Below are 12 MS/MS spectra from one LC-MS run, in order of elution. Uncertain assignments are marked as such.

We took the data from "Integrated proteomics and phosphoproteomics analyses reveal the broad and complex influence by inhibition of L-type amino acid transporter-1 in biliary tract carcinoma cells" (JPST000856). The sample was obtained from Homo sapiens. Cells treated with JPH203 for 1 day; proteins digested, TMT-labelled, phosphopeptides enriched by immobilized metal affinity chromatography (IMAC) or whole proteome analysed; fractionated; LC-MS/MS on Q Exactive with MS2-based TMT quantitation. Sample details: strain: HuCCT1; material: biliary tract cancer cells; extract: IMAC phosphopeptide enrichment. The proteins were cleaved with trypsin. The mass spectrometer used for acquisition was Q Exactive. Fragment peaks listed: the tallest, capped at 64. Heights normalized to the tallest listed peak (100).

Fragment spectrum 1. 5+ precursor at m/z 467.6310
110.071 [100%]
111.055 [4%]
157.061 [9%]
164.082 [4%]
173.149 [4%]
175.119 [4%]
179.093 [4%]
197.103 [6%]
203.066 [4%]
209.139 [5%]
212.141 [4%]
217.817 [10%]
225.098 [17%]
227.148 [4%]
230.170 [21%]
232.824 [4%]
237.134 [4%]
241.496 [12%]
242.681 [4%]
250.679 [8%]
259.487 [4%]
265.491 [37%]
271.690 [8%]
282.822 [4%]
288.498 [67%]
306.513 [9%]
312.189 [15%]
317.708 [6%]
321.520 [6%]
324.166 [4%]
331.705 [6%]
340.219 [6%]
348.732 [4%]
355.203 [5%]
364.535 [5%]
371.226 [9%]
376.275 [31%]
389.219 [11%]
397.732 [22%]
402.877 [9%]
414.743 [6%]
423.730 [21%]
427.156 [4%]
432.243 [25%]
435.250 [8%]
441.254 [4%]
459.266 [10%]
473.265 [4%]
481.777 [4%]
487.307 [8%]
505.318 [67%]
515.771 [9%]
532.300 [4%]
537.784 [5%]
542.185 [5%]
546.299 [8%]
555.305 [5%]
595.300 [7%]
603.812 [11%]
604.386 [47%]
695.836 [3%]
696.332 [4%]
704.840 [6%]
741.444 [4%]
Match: (tmt)-RRHDS(ph)VENSDSHVEK(tmt) as its M+1 isotope
Est. probability: 95%
Alternatives: none found
Assignments:
  110.071 Imm-H
  197.103 internal-SH-28
  203.066 internal-SD
  209.139 internal-HV-28
  225.098 internal-SH
  227.148 b3(3+)
  230.170 intact tag
  237.134 internal-HV
  265.491 b4(3+)
  271.690 b2(2+)
  324.166 internal-SHV
  331.705 b3-17(2+)
  340.219 b3(2+)
  371.226 y4(2+)
  376.275 y1
  389.219 b4-17(2+)
  397.732 b4(2+)
  414.743 y5(2+)
  427.156 internal-SDSH
  432.243 b5-98(2+)
  481.777 b6-98(2+)
  487.307 y2-18
  505.318 y2
  515.771 y7(2+)
  546.299 b7-98(2+)
  604.386 y3
  741.444 y4

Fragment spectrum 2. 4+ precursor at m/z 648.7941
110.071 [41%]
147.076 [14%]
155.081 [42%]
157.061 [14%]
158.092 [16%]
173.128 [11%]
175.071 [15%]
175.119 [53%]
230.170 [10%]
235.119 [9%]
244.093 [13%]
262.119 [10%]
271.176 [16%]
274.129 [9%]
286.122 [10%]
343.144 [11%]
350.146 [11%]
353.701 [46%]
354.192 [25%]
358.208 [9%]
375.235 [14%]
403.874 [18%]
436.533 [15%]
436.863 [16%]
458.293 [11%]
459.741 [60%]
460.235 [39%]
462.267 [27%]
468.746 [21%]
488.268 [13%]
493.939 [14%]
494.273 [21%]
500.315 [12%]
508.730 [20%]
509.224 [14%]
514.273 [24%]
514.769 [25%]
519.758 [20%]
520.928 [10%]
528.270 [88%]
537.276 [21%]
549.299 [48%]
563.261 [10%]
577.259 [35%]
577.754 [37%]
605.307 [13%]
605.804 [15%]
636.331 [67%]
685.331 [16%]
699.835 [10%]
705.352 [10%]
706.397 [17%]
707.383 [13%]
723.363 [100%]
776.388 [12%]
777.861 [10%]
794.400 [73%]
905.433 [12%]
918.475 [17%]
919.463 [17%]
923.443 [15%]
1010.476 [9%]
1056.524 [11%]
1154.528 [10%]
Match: (tmt)-NRHS(ph)PDHPGMGSSQASSSSSLR as its M+1 isotope
Est. probability: 99%
Alternatives: none found
Assignments:
  110.071 Imm-H
  147.076 internal-SS-28
  155.081 internal-PG
  157.061 internal-SS-18
  158.092 y1-17
  175.071 internal-SS
  175.119 y1
  230.170 intact tag
  235.119 internal-HP
  271.176 y2-17
  286.122 internal-PGM
  343.144 internal-PGMG
  350.146 internal-PDH
  353.701 b4-98(2+)
  358.208 y3-17
  375.235 y3
  436.533 b9(3+)
  436.863 b9(3+) 13C
  459.741 b6-98(2+)
  462.267 y4
  500.315 b2
  508.730 b6(2+)
  528.270 b7-98(2+)
  549.299 y5
  577.259 b7(2+)
  605.307 b9-98(2+)
  605.804 b9-98(2+) 13C
  636.331 y6
  705.352 y7-18
  706.397 b4-98
  723.363 y7
  776.388 y8-18
  794.400 y8
  905.433 y9-17
  918.475 b6-98

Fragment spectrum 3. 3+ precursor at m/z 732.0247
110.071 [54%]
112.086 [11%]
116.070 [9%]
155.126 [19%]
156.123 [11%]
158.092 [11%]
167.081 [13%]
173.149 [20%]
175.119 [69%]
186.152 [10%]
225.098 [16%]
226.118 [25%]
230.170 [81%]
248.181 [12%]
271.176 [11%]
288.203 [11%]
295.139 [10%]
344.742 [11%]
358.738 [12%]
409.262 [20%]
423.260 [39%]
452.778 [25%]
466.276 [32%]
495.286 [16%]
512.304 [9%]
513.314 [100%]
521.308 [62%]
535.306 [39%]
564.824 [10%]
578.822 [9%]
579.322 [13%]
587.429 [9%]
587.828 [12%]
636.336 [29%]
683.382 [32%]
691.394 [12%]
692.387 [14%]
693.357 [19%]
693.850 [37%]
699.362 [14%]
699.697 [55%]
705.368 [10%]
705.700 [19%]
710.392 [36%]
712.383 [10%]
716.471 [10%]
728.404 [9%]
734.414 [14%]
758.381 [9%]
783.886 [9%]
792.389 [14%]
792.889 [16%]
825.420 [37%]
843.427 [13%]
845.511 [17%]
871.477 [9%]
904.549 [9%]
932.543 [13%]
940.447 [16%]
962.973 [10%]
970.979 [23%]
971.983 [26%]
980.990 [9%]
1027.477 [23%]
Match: (tmt)-K(tmt)EESHS(ph)N(deam)DQSPQIR
Est. probability: 45%
Alternatives: (tmt)-K(tmt)EESHSNDQS(ph)PQIR as its M+1 isotope - 45%
Assignments for the first candidate:
  110.071 Imm-H
  112.086 Imm-R-17
  158.092 y1-17
  175.119 y1
  225.098 internal-SH
  226.118 internal-PQ
  230.170 intact tag
  271.176 y2-17
  288.203 y2
  358.738 b2(2+)
  423.260 b3(2+)
  513.314 y4
  535.306 b5(2+)
  587.429 b1
  699.362 prec-98(3+)
  710.392 y6-18
  716.471 b2
  728.404 y6
  792.389 b10-98(2+)
  792.889 b10-98(2+) 13C
  825.420 y7-18
  843.427 y7
  845.511 b3
  904.549 a4
  932.543 b4
  940.447 y8-18
  1027.477 y9-98

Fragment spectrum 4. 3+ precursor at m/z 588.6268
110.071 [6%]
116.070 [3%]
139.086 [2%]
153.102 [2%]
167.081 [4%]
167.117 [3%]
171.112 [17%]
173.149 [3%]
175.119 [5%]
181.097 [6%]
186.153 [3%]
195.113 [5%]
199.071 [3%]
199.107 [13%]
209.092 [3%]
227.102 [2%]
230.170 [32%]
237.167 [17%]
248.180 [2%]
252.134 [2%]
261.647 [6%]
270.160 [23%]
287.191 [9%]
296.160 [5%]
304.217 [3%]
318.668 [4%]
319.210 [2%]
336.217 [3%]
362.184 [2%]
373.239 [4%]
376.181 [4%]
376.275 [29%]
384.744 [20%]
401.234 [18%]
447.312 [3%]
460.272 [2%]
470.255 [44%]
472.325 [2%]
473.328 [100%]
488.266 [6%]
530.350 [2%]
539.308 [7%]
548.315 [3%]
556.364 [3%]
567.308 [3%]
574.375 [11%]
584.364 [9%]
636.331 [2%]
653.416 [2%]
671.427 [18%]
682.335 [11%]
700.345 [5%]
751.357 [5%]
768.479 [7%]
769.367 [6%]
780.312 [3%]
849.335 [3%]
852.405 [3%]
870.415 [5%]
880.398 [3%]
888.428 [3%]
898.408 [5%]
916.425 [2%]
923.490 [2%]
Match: (tmt)-GNSPN(deam)S(ph)EPPTPK(tmt)
Est. probability: 90%
Alternatives: none found
Assignments:
  167.117 internal-PP-28
  171.112 internal-PT-28
  181.097 internal-PT-18
  195.113 internal-PP
  199.107 internal-PT
  209.092 internal-EP-18
  227.102 internal-EP
  230.170 intact tag
  237.167 y2(2+)
  287.191 b1
  296.160 internal-PPT
  336.217 y4(2+)
  373.239 a2
  376.275 y1
  384.744 y5(2+)
  401.234 b2
  460.272 a3
  470.255 b3-18
  473.328 y2
  488.266 b3
  556.364 y3-18
  567.308 b4-18
  574.375 y3
  653.416 y4-18
  671.427 y4
  682.335 b5-18
  700.345 b5
  768.479 y5
  769.367 b6-98
  849.335 b6-18
  898.408 b7-98

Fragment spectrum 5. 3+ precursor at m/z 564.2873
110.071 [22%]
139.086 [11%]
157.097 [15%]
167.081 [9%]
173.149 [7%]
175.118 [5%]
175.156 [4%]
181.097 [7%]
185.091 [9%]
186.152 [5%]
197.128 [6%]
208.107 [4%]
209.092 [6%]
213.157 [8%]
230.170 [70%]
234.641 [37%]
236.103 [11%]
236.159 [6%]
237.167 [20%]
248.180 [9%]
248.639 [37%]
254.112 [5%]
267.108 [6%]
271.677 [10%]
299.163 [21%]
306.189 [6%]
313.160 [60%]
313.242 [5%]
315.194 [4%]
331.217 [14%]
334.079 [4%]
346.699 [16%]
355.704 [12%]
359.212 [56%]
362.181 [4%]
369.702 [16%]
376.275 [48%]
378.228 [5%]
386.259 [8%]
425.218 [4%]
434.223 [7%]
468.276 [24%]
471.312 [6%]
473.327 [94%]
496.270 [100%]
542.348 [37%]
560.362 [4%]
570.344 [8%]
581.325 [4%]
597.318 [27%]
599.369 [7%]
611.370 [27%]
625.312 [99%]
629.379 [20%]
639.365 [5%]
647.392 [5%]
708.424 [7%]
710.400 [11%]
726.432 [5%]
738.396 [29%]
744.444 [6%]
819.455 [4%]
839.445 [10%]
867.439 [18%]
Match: (tmt)-EHELEPSS(ph)PK(tmt)
Est. probability: 95%
Alternatives: none found
Assignments:
  110.071 Imm-H
  157.097 internal-PS-28
  167.081 internal-PS-18
  185.091 internal-PS
  230.170 intact tag
  237.167 y2(2+)
  248.639 b2(2+)
  267.108 internal-HE
  271.677 y3-98(2+)
  313.160 b3(2+)
  315.194 y4-98(2+)
  331.217 a1
  359.212 b1
  369.702 b4(2+)
  376.275 y1
  425.218 b5-18(2+)
  434.223 b5(2+)
  468.276 a2
  473.327 y2
  496.270 b2
  542.348 y3-98
  597.318 a3
  625.312 b3
  629.379 y4-98
  710.400 a4
  726.432 y5-98
  738.396 b4
  839.445 a5
  867.439 b5

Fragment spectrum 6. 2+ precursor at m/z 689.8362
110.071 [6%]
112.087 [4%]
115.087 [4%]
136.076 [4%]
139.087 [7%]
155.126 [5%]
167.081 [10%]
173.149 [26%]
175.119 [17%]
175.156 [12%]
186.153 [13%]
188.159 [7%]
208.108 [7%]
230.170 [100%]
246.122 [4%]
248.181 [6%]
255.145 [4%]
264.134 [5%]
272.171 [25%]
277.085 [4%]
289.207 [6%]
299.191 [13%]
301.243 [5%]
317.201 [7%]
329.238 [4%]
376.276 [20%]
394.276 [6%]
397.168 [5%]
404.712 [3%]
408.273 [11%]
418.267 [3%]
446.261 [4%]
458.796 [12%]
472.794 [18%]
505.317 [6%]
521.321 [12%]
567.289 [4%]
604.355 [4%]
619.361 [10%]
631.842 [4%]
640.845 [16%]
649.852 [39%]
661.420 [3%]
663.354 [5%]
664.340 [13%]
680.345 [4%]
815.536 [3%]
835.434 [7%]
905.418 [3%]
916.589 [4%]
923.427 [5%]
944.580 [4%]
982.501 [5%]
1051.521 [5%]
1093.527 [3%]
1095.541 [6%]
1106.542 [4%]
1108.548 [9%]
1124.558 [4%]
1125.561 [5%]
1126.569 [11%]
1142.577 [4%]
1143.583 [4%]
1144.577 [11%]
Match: (tmt)-S(ph)FSENEK(tmt)
Est. probability: 85%
Alternatives: none of these - 15%
Assignments:
  230.170 intact tag
  376.276 y1
  397.168 b1
  446.261 b2-98
  505.317 y2
  619.361 y3
  640.845 prec-98(2+)
  835.434 y5
  905.418 b6-98
  982.501 y6

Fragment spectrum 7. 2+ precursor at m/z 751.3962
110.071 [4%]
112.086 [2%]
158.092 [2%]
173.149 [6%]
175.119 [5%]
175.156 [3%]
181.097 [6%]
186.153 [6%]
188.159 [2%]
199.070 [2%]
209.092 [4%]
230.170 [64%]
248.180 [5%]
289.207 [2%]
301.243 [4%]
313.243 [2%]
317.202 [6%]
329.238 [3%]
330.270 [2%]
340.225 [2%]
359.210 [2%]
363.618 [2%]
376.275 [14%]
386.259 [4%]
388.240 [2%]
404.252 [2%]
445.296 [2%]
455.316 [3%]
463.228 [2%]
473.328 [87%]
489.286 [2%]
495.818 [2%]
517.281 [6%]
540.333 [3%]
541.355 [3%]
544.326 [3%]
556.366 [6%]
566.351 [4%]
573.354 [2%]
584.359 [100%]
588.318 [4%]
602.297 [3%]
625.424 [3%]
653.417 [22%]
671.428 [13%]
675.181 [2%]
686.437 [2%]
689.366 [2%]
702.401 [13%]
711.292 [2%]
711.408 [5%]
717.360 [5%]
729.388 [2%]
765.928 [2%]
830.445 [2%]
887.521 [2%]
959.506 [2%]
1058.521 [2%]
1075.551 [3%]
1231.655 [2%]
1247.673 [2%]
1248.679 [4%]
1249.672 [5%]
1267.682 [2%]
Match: (tmt)-SAEAELQS(ph)K(tmt) as its M+1 isotope
Est. probability: 90%
Alternatives: none found
Assignments:
  230.170 intact tag
  289.207 a1
  317.202 b1
  376.275 y1
  388.240 b2
  445.296 y2-98
  489.286 a3
  517.281 b3
  573.354 y3-98
  588.318 b4
  686.437 y4-98
  689.366 a5
  717.360 b5
  830.445 b6

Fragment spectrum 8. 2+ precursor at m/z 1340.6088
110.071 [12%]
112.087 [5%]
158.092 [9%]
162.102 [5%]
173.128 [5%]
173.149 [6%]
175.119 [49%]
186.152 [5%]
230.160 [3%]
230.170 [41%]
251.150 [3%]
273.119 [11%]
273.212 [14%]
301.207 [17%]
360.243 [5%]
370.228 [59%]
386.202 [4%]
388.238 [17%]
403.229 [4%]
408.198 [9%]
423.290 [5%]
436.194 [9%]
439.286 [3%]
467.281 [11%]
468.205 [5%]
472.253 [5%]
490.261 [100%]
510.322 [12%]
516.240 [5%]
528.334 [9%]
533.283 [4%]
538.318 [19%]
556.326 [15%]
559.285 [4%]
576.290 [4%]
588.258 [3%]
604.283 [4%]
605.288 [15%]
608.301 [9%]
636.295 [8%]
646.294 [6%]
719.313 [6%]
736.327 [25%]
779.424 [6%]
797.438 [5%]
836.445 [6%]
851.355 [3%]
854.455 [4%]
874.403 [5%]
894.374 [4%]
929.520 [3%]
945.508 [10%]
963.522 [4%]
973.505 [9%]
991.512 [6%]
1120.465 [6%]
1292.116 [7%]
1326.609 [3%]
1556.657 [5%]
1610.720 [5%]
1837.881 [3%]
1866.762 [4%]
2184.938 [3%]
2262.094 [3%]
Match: (tmt)-ASPAPGSGHPEGPGAHLDMNS(ph)LDR as its M+1 isotope
Est. probability: 75%
Alternatives: (tmt)-AS(ph)PAPGSGHPEGPGAHLDMNSLDR as its M+1 isotope - 5%; (tmt)-ASPAPGSGHPEGPGAHLDMN(deam)S(ph)LDR - 5%
Assignments for the first candidate:
  110.071 Imm-H
  112.087 Imm-R-17
  158.092 y1-17
  175.119 y1
  230.170 intact tag
  251.150 internal-HL
  273.119 y2-17
  273.212 a1
  301.207 b1
  360.243 a2
  370.228 b2-18
  386.202 y3-17
  388.238 b2
  403.229 y3
  436.194 internal-PGSGH
  467.281 b3-18
  472.253 y4-98
  528.334 a4
  538.318 b4-18
  556.326 b4
  779.424 b7-18
  797.438 b7
  836.445 b8-18
  854.455 b8
  963.522 a9
  973.505 b9-18
  991.512 b9

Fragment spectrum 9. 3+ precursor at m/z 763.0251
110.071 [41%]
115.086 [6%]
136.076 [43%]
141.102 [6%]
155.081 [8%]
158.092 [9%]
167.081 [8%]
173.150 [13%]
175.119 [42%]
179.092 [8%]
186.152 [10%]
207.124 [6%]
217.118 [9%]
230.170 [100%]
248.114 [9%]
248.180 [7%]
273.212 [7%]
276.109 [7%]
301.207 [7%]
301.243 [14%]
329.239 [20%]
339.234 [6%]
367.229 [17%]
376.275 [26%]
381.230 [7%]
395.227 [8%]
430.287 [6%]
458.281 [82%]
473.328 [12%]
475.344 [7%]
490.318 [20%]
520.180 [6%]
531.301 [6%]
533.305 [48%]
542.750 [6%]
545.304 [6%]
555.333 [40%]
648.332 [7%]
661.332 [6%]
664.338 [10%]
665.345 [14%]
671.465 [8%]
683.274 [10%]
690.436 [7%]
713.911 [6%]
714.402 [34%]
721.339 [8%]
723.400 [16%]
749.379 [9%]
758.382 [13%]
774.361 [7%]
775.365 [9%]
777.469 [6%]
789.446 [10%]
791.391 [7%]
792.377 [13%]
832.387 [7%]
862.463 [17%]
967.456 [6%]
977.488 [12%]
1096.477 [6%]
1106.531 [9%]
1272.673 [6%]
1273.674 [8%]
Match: (tmt)-VEPPHS(ph)SHEDLTDGLSTR as its M+1 isotope
Est. probability: 70%
Alternatives: (tmt)-VEPPHSS(ph)HEDLTDGLSTR as its M+1 isotope - 30%
Assignments for the first candidate:
  110.071 Imm-H
  158.092 y1-17
  175.119 y1
  230.170 intact tag
  301.243 a1
  329.239 b1
  395.227 b5(2+)
  430.287 a2
  458.281 b2
  533.305 y5
  555.333 b3
  648.332 y6
  749.379 y7
  789.446 b5
  862.463 y8
  977.488 y9
  1106.531 y10

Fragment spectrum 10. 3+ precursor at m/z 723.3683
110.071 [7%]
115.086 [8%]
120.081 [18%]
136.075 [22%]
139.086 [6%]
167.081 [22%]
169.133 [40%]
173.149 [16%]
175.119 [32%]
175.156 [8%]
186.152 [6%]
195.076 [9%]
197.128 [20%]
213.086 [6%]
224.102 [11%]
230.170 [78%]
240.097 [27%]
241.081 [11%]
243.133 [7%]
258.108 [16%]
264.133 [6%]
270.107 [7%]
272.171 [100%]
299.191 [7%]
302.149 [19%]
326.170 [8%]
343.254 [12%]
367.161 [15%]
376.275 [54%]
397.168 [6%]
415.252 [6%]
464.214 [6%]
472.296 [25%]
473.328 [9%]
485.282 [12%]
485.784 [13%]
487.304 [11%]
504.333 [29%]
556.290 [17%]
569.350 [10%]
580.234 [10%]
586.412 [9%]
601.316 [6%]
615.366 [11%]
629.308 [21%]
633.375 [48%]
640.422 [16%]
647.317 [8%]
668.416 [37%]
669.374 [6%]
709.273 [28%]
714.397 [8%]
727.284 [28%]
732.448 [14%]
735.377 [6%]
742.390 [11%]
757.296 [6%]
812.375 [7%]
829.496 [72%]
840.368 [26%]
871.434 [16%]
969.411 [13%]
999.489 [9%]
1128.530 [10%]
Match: (tmt)-S(ph)NSEIEQEIPVEQK(tmt)
Est. probability: 98%
Alternatives: none found
Assignments:
  230.170 intact tag
  326.170 internal-PVE
  376.275 y1
  397.168 b1
  415.252 y5(2+)
  487.304 y2-17
  504.333 y2
  580.234 b3-18
  615.366 y3-18
  629.308 b4-98
  633.375 y3
  709.273 b4-18
  727.284 b4
  732.448 y4
  742.390 b5-98
  812.375 a5
  829.496 y5
  840.368 b5
  871.434 b6-98
  969.411 b6
  999.489 b7-98
  1128.530 b8-98

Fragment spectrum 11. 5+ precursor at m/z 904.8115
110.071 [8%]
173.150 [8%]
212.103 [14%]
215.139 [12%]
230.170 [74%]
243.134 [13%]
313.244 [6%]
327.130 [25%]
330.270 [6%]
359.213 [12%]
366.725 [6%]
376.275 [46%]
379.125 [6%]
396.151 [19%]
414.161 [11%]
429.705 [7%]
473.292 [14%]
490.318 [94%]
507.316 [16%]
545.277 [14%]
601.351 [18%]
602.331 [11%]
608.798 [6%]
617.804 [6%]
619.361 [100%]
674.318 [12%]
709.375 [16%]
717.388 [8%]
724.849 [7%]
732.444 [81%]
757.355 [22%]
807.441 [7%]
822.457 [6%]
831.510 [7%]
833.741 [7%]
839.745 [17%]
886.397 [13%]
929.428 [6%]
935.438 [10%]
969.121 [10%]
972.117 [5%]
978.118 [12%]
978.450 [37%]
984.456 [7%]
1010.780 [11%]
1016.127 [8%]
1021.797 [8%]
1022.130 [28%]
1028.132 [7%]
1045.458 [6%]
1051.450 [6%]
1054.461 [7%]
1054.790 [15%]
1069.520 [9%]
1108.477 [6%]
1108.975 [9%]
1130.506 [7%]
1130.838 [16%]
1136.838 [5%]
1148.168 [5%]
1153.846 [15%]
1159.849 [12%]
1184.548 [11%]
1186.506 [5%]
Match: (tmt)-EGEET(ph)EGS(ph)EEDDK(tmt)ENDK(tmt)TEEM(ox)PNDSVLENK(tmt) as its M+1 isotope
Est. probability: 35%
Alternatives: (tmt)-EGEET(ph)EGSEEDDK(tmt)ENDK(tmt)TEEM(ox)PNDS(ph)VLENK(tmt) as its M+1 isotope - 20%; (tmt)-EGEET(ph)EGSEEDDK(tmt)ENDK(tmt)T(ph)EEM(ox)PNDSVLENK(tmt) as its M+1 isotope - 15%; (tmt)-EGEETEGS(ph)EEDDK(tmt)ENDK(tmt)TEEM(ox)PNDS(ph)VLENK(tmt) as its M+1 isotope - 10%; none of these - 20%
Assignments for the first candidate:
  212.103 internal-PN
  215.139 internal-LE-28
  230.170 intact tag
  243.134 internal-LE
  327.130 internal-PND
  359.213 b1
  366.725 y4(2+)
  376.275 y1
  414.161 internal-PNDS
  473.292 y2-17
  490.318 y2
  545.277 b3
  601.351 y3-18
  602.331 y3-17
  619.361 y3
  674.318 b4
  732.444 y4
  757.355 b5-98
  831.510 y5
  886.397 b6-98
  1130.506 prec(4+)

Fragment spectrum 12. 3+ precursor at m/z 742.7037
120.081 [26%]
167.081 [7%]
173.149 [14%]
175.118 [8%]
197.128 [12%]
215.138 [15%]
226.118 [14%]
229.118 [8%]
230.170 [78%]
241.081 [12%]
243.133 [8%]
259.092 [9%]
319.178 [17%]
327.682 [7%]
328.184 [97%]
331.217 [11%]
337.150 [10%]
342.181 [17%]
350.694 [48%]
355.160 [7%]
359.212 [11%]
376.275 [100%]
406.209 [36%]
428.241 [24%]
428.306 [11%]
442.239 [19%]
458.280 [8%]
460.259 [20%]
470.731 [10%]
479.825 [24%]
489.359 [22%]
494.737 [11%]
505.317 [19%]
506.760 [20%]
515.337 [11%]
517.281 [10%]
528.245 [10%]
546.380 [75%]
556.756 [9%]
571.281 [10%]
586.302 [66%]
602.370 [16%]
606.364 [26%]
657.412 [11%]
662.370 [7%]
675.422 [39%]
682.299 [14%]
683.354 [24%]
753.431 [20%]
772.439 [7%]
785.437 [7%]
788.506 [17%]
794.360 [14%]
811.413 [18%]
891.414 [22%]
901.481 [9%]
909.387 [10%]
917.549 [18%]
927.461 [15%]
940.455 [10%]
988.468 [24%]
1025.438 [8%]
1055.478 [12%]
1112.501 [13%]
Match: (tmt)-TEGS(ph)PQEDGVELEGLK(tmt)
Est. probability: 99%
Alternatives: none found
Assignments:
  230.170 intact tag
  331.217 b1
  337.150 internal-PQE-18
  355.160 internal-PQE
  376.275 y1
  460.259 b2
  489.359 y2
  517.281 b3
  546.380 y3
  586.302 b4-98
  657.412 y4-18
  675.422 y4
  683.354 b5-98
  788.506 y5
  811.413 b6-98
  909.387 b6
  917.549 y6
  940.455 b7-98
  1055.478 b8-98
  1112.501 b9-98